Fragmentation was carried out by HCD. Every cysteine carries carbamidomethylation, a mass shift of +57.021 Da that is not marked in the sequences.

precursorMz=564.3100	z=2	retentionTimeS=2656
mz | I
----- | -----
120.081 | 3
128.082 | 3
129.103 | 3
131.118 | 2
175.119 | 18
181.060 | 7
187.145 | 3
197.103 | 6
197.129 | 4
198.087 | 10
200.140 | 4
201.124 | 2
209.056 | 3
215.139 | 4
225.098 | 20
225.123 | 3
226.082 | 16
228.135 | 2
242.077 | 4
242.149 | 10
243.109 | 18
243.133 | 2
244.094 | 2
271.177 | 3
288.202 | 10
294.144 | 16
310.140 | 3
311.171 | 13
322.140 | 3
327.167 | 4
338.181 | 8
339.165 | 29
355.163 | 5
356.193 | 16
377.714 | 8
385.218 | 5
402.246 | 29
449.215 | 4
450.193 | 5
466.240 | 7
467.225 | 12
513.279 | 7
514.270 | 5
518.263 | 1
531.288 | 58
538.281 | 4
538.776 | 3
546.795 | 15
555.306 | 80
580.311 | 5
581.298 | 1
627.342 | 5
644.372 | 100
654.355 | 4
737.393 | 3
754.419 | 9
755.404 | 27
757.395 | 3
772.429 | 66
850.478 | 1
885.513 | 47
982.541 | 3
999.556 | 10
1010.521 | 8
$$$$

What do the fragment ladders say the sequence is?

The 2+ precursor ion, m/z 564.3100, has neutral mass 1126.605 Da.

Take water plus a proton (19.018) as the start and read the y series from the C-terminus:
y1 175.119: +156.101 = R
y2 288.202: +113.083 = L/I
y3 402.246: +114.044 = N
y4 531.288: +129.042 = E
y5 644.372: +113.084 = L/I
y6 772.429: +128.057 = Q
y7 885.513: +113.084 = L/I
y8 999.556: +114.043 = N
Subtracting the last y ion from MH+: 128.06 = Q

b ladder, read from the N-terminal end, beginning with a proton (1.007):
b2 243.109: +242.102 = a gap, perhaps N + Q
b3 356.193: +113.084 = L/I

The assignment is QNLQLENLR, and calculation gives its mass as 1126.609 Da. Caveat: nothing in these steps tells L from I.

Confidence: secure
Annotation:
m/z 175.119: y1 +R
m/z 288.202: y2 +L
m/z 402.246: y3 +N
m/z 531.288: y4 +E
m/z 644.372: y5 +L
m/z 772.429: y6 +Q
m/z 885.513: y7 +L
m/z 999.556: y8 +N
m/z 243.109: b2 +QN
m/z 356.193: b3 +L
m/z 271.177: y2-NH3
m/z 385.218: y3-NH3
m/z 513.279: y4-H2O
m/z 627.342: y5-NH3
m/z 754.419: y6-H2O
m/z 755.404: y6-NH3
m/z 377.714: y6-H2O++
m/z 225.098: b2-H2O
m/z 226.082: b2-NH3
m/z 338.181: b3-H2O
m/z 339.165: b3-NH3
m/z 466.240: b4-H2O
m/z 467.225: b4-NH3
m/z 580.311: b5-NH3
m/z 555.306: precursor-H2O++
m/z 200.140: int(NL-CO)
m/z 215.139: int(LE-CO)
m/z 225.123: int(LE-H2O)
m/z 228.135: int(NL)
m/z 242.149: int(LQ)
m/z 243.133: int(LE)
m/z 244.094: int(EN)